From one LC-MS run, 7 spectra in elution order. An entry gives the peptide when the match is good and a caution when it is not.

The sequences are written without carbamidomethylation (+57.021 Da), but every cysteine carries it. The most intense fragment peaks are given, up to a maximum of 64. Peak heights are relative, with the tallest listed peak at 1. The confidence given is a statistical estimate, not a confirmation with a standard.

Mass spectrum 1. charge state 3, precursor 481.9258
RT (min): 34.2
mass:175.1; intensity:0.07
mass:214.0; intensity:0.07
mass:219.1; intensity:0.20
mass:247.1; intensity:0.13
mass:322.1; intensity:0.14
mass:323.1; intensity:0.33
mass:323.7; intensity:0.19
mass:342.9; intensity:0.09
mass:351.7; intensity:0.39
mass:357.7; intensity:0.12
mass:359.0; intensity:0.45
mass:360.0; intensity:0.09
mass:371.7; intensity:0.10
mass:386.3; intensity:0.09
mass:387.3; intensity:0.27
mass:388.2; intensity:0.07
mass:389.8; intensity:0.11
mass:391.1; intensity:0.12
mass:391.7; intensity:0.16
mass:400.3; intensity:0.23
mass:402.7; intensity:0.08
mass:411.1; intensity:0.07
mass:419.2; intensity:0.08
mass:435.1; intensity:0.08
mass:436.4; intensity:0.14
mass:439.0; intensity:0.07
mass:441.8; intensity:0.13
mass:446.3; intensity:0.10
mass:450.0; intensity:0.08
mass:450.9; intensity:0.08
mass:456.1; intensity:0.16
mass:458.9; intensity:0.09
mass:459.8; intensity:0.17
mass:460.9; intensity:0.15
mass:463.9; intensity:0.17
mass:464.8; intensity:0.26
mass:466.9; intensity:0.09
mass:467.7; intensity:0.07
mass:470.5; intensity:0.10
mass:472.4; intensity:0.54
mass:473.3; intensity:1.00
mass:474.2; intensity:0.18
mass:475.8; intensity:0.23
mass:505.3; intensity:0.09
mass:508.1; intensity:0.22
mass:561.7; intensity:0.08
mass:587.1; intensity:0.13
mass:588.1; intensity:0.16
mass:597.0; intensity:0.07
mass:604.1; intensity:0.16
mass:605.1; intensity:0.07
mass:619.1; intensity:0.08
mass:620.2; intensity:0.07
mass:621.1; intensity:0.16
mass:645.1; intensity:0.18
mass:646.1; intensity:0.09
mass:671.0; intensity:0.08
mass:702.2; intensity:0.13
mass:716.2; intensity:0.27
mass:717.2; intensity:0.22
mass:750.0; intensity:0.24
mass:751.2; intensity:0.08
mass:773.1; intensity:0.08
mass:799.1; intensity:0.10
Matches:
  QKADEVAGPLLM(ox)R, moderate
  QKADEVAGPLIM(ox)R, very low
Peak identities for the leading candidate: {"y1": 175.1, "y2": 322.1, "y3": 435.1, "y5++": 323.1, "y6++": 351.7, "y7++": 387.3, "b7++": 371.7, "b8++": 400.3, "b10++": 505.3}

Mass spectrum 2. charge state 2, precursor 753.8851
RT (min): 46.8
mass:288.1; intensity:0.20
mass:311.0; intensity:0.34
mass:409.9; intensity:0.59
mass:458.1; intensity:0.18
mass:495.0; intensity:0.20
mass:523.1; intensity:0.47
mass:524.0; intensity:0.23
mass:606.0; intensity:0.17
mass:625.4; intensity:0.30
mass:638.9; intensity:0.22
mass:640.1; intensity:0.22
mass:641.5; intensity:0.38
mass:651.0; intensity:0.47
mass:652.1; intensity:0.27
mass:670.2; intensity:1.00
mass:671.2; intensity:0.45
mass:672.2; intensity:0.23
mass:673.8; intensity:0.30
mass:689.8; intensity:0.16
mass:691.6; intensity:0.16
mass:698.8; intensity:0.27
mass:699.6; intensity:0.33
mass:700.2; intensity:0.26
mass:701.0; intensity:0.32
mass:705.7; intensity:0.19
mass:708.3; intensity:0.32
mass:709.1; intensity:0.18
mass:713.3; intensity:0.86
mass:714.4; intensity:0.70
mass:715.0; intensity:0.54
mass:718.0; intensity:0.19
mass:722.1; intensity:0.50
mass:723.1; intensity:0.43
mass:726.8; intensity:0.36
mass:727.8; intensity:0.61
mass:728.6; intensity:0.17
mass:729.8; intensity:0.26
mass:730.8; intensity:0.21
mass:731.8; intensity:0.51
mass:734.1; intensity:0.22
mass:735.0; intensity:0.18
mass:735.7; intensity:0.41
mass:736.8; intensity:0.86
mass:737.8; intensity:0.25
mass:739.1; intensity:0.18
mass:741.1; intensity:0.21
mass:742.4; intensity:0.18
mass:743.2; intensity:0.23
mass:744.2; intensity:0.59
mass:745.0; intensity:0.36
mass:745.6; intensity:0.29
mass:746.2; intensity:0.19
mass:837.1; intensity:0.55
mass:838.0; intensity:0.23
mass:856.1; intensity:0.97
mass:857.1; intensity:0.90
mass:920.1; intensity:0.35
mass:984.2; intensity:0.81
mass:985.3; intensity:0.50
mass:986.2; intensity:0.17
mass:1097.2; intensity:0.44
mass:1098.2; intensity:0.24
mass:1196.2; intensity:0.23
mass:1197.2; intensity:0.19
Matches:
  YM(ox)VIQGEPN(deam)AVIR, high
Peak identities: {"y2": 288.1, "y4": 458.1, "y6": 670.2, "y8": 856.1, "y9": 984.2, "y10": 1097.2, "b2": 311.0, "b3": 409.9, "b4": 523.1, "b5": 651.0, "b7": 837.1, "a4": 495.0, "y6 isotope": 671.2, "b7 isotope": 838.0, "y9 isotope": 985.3, "y10 isotope": 1098.2}

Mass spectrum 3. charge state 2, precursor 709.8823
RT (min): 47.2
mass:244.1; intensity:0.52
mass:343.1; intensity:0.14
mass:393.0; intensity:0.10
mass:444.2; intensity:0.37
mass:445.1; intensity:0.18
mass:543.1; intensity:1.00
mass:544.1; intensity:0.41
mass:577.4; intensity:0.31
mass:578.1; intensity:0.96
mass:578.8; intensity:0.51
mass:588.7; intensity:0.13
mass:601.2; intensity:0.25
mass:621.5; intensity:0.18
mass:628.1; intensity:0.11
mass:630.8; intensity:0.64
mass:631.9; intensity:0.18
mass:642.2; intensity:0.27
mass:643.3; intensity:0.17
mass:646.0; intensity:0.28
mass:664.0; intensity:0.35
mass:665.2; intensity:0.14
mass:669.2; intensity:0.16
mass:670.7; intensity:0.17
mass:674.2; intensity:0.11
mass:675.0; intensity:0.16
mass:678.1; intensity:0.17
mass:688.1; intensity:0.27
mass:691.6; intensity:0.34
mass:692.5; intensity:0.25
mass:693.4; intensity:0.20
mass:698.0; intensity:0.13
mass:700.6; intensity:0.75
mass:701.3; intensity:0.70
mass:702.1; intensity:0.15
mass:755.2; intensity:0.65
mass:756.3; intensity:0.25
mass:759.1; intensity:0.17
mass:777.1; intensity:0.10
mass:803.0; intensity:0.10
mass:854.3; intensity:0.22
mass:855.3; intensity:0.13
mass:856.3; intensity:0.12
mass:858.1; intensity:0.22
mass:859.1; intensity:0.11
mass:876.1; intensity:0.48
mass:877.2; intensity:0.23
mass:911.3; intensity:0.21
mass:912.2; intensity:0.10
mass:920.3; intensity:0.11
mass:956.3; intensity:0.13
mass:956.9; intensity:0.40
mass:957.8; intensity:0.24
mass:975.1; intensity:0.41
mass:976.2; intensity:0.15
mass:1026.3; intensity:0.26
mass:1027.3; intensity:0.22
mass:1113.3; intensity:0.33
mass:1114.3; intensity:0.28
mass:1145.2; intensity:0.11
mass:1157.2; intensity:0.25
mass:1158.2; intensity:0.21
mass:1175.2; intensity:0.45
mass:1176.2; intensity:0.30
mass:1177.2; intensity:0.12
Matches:
  ASM(ox)SN(deam)GVLVVTVPK, high
Peak identities: {"y2": 244.1, "y3": 343.1, "y4": 444.2, "y5": 543.1, "y6": 642.2, "y7": 755.2, "y8": 854.3, "y9": 911.3, "y10": 1026.3, "y11": 1113.3, "y12++": 630.8, "y13++": 674.2, "b4": 393.0, "b7": 664.0, "b8": 777.1, "b9": 876.1, "b10": 975.1, "b12": 1175.2, "b7-H2O": 646.0, "b8-H2O": 759.1, "b9-H2O": 858.1, "b12-H2O": 1157.2, "p-H2O++": 700.6, "y5 isotope": 544.1, "b7 isotope": 665.2, "y7 isotope": 756.3, "y8 isotope": 855.3, "b9-H2O isotope": 859.1, "b9 isotope": 877.2, "y9 isotope": 912.2, "b10 isotope": 976.2, "y11 isotope": 1114.3, "b12-H2O isotope": 1158.2, "b12 isotope": 1176.2}

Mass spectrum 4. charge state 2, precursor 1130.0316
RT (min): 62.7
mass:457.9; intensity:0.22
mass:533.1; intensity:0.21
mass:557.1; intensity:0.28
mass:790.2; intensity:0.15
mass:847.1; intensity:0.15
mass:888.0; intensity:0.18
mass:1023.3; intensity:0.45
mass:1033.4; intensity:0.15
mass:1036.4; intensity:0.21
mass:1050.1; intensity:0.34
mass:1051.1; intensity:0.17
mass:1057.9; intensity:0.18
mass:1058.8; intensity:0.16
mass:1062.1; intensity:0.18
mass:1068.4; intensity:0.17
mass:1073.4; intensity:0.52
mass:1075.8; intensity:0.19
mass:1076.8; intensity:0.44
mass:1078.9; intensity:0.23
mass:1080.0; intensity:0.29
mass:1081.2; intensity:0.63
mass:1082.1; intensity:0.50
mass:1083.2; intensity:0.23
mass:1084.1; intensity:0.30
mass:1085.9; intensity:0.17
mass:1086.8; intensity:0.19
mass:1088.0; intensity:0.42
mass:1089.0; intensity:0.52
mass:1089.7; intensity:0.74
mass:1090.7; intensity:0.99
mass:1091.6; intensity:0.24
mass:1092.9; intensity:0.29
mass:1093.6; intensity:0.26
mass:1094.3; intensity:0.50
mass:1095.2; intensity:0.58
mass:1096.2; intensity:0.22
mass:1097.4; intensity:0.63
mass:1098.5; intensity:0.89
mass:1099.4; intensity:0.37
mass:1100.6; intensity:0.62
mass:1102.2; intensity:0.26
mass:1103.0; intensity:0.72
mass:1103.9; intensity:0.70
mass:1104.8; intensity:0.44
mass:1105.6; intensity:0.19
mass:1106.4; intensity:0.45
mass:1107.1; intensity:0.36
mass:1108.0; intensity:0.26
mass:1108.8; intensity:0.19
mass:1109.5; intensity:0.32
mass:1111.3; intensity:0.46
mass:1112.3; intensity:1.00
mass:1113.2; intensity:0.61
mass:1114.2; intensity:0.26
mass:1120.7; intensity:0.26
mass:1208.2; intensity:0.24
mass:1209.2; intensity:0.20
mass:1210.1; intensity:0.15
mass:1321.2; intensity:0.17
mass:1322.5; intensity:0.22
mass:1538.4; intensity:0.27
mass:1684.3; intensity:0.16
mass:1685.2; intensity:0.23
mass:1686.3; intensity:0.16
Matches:
  QGM(ox)AAVFSEINSCGGSLTSGLR via the M+1 peak, moderate
Peak identities: {"y5": 533.1, "y11": 1094.3, "b6-NH3": 557.1, "b10-NH3": 1033.4, "b8-H2O or y8": 790.2, "p-H2O++": 1120.7}

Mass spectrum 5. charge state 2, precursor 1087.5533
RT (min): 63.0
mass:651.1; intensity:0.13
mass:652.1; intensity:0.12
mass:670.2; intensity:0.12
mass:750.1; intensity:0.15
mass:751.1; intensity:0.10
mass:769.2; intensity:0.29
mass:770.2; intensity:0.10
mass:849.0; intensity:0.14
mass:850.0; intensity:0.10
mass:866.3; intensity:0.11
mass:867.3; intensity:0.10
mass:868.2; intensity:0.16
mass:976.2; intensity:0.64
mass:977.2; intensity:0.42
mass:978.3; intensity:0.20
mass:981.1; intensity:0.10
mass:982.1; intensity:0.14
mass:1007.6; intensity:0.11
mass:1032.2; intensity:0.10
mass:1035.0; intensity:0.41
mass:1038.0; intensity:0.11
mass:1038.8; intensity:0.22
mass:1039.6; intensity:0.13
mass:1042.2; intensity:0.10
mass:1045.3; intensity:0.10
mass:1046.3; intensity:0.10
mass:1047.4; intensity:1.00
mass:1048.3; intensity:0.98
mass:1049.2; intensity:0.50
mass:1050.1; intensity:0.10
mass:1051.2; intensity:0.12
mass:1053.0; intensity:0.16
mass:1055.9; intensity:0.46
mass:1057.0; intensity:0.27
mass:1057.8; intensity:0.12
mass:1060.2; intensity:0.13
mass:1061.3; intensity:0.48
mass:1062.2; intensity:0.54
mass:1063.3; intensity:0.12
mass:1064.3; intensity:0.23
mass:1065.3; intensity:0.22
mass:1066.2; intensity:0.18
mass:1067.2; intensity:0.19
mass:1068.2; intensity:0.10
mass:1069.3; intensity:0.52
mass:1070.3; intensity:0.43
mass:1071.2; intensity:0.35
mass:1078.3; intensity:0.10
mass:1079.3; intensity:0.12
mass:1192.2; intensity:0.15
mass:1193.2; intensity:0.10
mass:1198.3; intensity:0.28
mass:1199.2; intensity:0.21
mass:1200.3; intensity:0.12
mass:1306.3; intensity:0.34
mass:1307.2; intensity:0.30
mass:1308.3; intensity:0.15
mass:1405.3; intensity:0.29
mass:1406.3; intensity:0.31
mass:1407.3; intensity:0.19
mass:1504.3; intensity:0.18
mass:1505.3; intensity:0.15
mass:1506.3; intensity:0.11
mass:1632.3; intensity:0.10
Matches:
  LVN(deam)DVGAVVNTDPEVNNYLK, low
Peak identities: {"y5": 651.1, "y6": 750.1, "y8": 976.2, "y10": 1192.2, "y11": 1306.3, "y12": 1405.3, "y16++": 866.3, "b7": 670.2, "b8": 769.2, "b9": 868.2, "b10": 982.1, "b12": 1198.3, "b14-H2O": 1406.3, "p-H2O++": 1078.3, "b8 isotope": 770.2, "y8 isotope": 977.2, "y10 isotope": 1193.2, "b12 isotope": 1199.2, "y11 isotope": 1307.2, "b14-H2O isotope": 1407.3}

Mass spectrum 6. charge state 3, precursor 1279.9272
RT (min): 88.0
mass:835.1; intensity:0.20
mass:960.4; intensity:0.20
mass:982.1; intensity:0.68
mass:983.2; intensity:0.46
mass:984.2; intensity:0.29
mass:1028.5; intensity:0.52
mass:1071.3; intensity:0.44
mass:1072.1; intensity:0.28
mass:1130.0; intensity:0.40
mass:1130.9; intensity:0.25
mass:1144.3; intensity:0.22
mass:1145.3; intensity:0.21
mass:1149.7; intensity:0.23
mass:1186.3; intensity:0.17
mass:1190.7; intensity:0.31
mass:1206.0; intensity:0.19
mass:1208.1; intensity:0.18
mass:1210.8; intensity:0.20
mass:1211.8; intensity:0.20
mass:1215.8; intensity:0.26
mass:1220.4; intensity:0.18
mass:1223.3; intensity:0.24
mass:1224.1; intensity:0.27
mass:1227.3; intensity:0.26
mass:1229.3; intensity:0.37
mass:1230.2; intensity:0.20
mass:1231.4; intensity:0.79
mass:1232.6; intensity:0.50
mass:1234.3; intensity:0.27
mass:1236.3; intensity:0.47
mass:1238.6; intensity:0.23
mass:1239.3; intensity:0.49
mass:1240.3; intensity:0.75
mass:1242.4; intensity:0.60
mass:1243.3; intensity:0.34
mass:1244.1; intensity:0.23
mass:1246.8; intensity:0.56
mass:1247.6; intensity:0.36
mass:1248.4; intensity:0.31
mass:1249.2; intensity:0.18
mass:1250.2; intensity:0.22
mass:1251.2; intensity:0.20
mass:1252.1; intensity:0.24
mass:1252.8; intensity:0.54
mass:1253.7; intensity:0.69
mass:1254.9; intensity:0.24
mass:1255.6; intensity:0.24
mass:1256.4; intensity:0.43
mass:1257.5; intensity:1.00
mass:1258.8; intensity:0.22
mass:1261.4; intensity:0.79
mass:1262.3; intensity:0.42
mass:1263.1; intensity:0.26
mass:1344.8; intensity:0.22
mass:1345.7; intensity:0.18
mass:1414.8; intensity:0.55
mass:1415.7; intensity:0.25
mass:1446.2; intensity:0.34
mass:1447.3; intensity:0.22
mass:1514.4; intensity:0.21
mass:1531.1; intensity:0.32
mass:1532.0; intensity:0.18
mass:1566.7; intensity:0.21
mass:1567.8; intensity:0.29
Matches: no reliable match

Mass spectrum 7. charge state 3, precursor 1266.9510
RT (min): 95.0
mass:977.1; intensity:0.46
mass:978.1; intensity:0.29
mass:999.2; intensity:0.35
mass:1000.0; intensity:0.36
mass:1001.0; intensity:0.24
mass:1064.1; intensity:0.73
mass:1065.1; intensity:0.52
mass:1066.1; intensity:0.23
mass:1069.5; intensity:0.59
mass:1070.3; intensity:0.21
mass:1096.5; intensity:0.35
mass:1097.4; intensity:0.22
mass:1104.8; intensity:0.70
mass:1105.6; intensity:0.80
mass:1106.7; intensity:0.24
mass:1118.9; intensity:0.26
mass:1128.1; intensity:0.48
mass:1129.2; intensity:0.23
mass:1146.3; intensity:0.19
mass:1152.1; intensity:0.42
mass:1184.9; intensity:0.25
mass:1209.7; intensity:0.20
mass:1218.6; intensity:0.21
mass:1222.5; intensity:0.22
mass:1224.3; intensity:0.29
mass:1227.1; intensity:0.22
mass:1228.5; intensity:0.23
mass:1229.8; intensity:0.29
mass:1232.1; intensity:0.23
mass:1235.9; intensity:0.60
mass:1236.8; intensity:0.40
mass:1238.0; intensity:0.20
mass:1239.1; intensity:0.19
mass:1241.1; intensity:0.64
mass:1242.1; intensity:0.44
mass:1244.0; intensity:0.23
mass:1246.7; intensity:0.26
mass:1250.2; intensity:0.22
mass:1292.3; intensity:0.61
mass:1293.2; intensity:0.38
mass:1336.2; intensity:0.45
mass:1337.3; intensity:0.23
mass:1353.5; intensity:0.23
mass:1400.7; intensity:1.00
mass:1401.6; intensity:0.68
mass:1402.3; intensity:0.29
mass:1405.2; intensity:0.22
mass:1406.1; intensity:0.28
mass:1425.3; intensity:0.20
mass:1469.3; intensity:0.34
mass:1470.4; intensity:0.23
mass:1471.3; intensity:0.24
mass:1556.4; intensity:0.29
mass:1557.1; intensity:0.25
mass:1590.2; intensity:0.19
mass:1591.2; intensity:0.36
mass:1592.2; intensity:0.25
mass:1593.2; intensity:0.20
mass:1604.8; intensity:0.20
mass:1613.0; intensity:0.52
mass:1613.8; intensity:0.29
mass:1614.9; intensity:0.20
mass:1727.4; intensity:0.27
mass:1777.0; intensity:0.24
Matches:
  DLPNGGLANVAATVM(ox)NLHGFEAPSDYEPTLIEVVDN, low
Peak identities: {"y9": 999.2, "y10": 1128.1, "y24++": 1353.5, "b21++": 1069.5, "b22++": 1104.8, "b26++": 1336.2, "b27++": 1400.7, "b30++": 1556.4, "b31++": 1613.0, "y10 isotope": 1129.2}

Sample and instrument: Cleavage enzyme: trypsin. Acquired with CID fragmentation. Fragment m/z values are accurate only to about 0.5.